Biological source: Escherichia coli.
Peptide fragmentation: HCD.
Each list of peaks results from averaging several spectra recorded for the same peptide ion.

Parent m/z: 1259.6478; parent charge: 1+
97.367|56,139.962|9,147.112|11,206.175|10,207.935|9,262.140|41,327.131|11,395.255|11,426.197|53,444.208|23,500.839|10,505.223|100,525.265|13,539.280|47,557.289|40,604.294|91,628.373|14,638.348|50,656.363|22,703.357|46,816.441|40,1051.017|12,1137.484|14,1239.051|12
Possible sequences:
#1 GDATVLVVGADDK [very strong]
PTMs: none
Chemical formula: C53H90N14O21
Calculated monoisotopic mass: 1258.6405 Da
Cleavages seen: 6 of 12
Taxon: Escherichia coli
Order not shown by the fragments: G1-V5, G9-D11
Fragment matches: 147.11 is y1+, 262.14 is y2+, 444.21 is b5+, 505.22 is y5+, 539.28 is b6-H2O+, 557.29 is b6+, 604.29 is y6+, 628.37 is a7+, 638.35 is b7-H2O+, 656.36 is b7+, 703.36 is y7+, 816.44 is y8+